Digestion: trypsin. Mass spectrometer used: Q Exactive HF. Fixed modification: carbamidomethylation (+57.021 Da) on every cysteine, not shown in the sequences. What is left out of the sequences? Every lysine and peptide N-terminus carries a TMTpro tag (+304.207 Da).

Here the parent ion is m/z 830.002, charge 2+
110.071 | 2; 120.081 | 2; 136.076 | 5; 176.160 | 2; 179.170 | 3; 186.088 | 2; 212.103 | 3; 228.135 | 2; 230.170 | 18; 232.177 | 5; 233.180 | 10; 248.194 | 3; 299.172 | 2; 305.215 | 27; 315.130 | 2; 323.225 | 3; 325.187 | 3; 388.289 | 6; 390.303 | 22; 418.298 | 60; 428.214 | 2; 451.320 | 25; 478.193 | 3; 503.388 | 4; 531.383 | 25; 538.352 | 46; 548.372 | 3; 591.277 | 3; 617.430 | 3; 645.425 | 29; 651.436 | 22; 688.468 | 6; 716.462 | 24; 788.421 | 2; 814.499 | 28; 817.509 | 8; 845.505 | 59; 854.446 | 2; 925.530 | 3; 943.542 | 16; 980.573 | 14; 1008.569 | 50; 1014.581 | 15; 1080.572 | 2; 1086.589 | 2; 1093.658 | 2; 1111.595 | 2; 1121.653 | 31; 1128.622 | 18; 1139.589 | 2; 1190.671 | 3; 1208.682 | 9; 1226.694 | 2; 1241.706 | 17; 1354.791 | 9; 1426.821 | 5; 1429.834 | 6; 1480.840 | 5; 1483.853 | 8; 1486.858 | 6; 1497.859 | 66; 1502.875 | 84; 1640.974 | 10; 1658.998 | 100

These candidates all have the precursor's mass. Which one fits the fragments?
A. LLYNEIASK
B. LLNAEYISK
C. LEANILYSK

Pick B, LLNAEYISK.

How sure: 99%
Fragment matches: Imm-Y = 136.08; int NA = 186.09; int LN = 228.14; int LNA = 299.17; whole tag = 305.22; int NAE = 315.13; a1 = 390.30; b1 = 418.30; int LNAE = 428.21; y1 = 451.32; int NAEY = 478.19; a2 = 503.39; b2 = 531.38; y2 = 538.35; a3 = 617.43; b3 = 645.43; y3 = 651.44; a4 = 688.47; b4 = 716.46; y4 = 814.50; a5 = 817.51; b5 = 845.51; y5-H2O = 925.53; y5 = 943.54; a6 = 980.57; b6 = 1008.57; y6 = 1014.58; a7 = 1093.66; y7-NH3 = 1111.60; b7 = 1121.65; y7 = 1128.62; b8-H2O = 1190.67; b8 = 1208.68; y8 = 1241.71; prec = 1659.00